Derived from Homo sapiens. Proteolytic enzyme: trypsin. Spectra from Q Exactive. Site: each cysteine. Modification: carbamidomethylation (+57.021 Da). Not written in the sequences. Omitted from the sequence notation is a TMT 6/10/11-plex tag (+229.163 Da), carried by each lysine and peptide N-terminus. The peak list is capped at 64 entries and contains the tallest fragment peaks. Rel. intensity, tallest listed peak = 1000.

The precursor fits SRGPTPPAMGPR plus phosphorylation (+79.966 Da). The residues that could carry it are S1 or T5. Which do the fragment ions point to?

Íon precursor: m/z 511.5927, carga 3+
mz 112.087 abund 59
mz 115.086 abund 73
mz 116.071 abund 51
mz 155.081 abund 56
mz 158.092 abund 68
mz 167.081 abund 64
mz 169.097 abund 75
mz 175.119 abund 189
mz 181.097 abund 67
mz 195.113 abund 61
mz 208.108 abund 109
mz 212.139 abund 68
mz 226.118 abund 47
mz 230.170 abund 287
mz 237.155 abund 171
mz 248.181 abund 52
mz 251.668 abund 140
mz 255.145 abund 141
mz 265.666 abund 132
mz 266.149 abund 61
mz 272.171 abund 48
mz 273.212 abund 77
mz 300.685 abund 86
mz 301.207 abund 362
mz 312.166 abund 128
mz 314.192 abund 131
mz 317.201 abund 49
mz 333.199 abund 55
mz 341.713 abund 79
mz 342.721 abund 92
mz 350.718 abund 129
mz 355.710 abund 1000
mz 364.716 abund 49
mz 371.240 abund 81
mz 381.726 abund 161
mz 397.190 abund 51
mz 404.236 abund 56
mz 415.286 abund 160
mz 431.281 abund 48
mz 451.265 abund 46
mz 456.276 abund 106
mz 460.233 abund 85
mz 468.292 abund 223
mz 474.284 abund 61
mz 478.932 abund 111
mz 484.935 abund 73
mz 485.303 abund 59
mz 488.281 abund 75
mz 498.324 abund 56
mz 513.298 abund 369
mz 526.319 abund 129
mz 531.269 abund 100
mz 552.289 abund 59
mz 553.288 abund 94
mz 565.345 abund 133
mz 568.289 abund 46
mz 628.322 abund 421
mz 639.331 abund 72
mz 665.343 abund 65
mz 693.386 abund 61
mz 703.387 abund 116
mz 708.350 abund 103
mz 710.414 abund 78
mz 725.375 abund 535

Evidence: b2++ at 237.155, b3++ at 265.666 and b4++ at 314.192. Fits T5. Does not fit S1. SRGPT[Phospho]PPAMGPR, with T5 as the site.

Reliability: very strong
Peaks accounted for:
* 175.12 = y1
* 272.17 = y2
* 460.23 = y4
* 531.27 = y5
* 628.32 = y6
* 725.38 = y7
* 317.20 = b1
* 237.16 = b2++
* 265.67 = b3++
* 314.19 = b4++
* 158.09 = y1-NH3
* 255.15 = y2-NH3
* 312.17 = y3-NH3
* 708.35 = y7-NH3
* 456.28 = b2-NH3
* 513.30 = b3-NH3
* 710.41 = b5-H3PO4
* 355.71 = b5-H3PO4++
* 404.24 = b6-H3PO4++
* 488.28 = b8-H3PO4++
* 478.93 = p-H3PO4+++
* 155.08 = int(GP)
* 169.10 = int(PA)
* 195.11 = int(PP)
* 266.15 = int(PPA)
* 397.19 = int(PPAM)
* 112.09 = immonium R-NH3
* 230.17 = intact tag